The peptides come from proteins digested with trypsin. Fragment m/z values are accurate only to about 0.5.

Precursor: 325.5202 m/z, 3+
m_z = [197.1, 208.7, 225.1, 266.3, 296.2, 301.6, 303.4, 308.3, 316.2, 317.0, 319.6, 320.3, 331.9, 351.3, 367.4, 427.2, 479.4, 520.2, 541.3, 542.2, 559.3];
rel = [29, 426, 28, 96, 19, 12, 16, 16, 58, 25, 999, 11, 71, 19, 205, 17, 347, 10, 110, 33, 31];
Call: QIAMDIKR (prob. 0.98)
Elemental formula: C41H75N13O12S
Monoisotopic mass: 973.5379 Da
Mass error: +0.9 ppm
Explained intensity: 76%
Order not fixed by the main ion series: Q1-I2, I6-R8
Ions assigned:
319.6,precursor-H2O^3
208.7,y3^2
367.4,y6^2
541.3,b5-H2O
266.3,y4^2
331.9,y5^2
559.3,b5
225.1,b2-NH3